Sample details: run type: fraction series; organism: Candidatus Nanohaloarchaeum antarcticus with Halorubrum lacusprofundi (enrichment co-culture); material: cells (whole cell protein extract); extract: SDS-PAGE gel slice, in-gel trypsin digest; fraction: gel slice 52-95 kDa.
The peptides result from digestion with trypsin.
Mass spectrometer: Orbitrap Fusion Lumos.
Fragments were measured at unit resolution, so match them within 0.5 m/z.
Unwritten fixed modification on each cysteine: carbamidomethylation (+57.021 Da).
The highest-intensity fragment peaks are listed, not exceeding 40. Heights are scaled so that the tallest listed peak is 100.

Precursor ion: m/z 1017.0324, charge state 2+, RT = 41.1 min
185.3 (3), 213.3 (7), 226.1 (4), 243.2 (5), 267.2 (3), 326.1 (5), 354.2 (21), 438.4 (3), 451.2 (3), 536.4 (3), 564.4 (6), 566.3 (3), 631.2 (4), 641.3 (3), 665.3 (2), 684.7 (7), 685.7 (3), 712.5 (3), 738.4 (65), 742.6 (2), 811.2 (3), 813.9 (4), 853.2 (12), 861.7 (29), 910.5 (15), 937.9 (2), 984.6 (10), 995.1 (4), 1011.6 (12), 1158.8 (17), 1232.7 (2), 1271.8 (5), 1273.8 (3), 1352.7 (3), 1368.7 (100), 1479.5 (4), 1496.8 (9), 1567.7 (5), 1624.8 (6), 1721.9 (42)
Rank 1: VLVPGAQPLFTGDPFFGDR - confident
Mods: none
Molecular formula: C96H141N23O26
Precursor error: +4.1 ppm
Matched intensity: 73%
Cleavages seen: 12 of 18
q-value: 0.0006
Explained peaks: 641.3 [y5], 738.4 [y6], 910.5 [y8], 1011.6 [y9], 1158.8 [y10], 1271.8 [y11], 1368.7 [y12], 1496.8 [y13], 1567.7 [y14], 1624.8 [y15], 1721.9 [y16], 861.7 [y16^2], 213.3 [b2], 665.3 [b7], 185.3 [a2], 438.4 [a5]